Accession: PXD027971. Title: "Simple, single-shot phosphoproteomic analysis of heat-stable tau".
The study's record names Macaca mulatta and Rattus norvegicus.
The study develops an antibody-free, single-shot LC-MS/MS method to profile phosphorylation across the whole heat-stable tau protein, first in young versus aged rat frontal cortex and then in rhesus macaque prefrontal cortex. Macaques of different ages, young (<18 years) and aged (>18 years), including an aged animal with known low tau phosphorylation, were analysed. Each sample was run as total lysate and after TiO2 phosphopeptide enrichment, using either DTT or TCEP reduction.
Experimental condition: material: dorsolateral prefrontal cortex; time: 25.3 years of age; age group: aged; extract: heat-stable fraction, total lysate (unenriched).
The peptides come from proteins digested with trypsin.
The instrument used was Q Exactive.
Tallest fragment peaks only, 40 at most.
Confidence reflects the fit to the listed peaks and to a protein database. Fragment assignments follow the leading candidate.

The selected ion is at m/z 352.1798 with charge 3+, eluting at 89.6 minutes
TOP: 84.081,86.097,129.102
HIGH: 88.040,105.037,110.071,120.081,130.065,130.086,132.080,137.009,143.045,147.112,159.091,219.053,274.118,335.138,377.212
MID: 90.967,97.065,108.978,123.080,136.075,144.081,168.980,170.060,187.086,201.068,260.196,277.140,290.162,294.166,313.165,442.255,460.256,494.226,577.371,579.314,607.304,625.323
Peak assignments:
Imm-K-17: 84.081
Imm-L/I: 86.097
a1: 88.040
Imm-H: 110.071
y1-18: 129.102
y1-17: 130.086
y1: 147.112
Imm-W: 159.091
y2: 260.196
a2: 274.118
y6^2: 377.212
y4: 460.256
internal HRPC: 494.226
Interpretation: DWHRPCLK (99%)
Elemental formula: C47H71N15O11S
Calculated monoisotopic mass: 1053.5178 Da
Precursor error: -0.2 ppm
Intensity explained: 56%
Bond coverage: 4 of 7
Residues the ladder does not order: D1-W2, H3-R4, P5-C6